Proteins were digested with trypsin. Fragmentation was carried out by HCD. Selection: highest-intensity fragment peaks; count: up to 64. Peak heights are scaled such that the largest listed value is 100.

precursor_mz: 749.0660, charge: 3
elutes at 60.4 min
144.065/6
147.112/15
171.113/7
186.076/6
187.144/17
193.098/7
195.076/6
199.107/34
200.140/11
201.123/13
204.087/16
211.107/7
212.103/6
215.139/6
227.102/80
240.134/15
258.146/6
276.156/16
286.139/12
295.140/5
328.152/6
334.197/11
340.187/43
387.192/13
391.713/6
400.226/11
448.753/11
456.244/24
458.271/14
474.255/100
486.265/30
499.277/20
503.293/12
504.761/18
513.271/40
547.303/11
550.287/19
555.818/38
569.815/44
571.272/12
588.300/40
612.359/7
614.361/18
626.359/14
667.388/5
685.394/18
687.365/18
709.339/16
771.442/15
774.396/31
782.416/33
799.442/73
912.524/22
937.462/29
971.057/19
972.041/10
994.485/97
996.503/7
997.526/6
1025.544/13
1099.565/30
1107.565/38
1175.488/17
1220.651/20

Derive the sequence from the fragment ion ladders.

A neutral mass of 2244.176 Da follows from the precursor at m/z 749.0660 with charge 3+.

Reading the y ions from the C-terminus, with water plus a proton (19.018) as the start:
y1 147.112: +128.094 = K
y2 276.156: +129.044 = E
y4 474.255: +198.099 = perhaps P + T (order unknown)
y5 588.300: +114.045 = N
y6 687.365: +99.065 = V
y7 774.396: +87.031 = S
y8 937.462: +163.066 = Y
y9 994.485: +57.023 = G
y10 1107.565: +113.080 = L/I
y11 1220.651: +113.086 = L/I
Gap from the last y ion to MH+: 1024.53 = a stretch of undetermined residues

b ladder (N-terminus first), start = proton (1.007):
b 387.192: +386.185 = a stretch of undetermined residues
b 486.265: +99.073 = V
b 614.361: +128.096 = K
b 685.394: +71.033 = A
b 799.442: +114.048 = N
b 1025.544: +226.102 = perhaps E + P (order unknown)

Result: [386.185]VKAN[226.102]LLGYSVN[198.099]EK, incomplete where a mass is shown. L = Leu or Ile.

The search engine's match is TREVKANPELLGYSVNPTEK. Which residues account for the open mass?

- TRE: calculated 386.191, observed 386.185
- PE: calculated 226.095, observed 226.102
- PT: calculated 198.100, observed 198.099
Whole peptide: calculated 2244.175 Da, measured 2244.176.

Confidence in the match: 99%
Peaks accounted for:
147.11 y1
276.16 y2
474.26 y4
588.30 y5
687.37 y6
774.40 y7
937.46 y8
994.49 y9
1107.57 y10
1220.65 y11
387.19 b3
486.27 b4
614.36 b5
685.39 b6
799.44 b7
400.23 b7^2
448.75 b8^2
1025.54 b9
513.27 b9^2
569.82 b10^2
626.36 b11^2
258.15 y2-H2O
456.24 y4-H2O
571.27 y5-NH3
286.14 y5-NH3^2
667.39 b6-H2O
334.20 b6-H2O^2
782.42 b7-NH3
391.71 b7-NH3^2
504.76 b9-NH3^2
458.27 a4
771.44 a7
171.11 internal-LG
199.11 internal-PT
200.14 internal-KA
212.10 internal-NP
227.10 internal-PE
328.15 internal-PTE
340.19 internal-PEL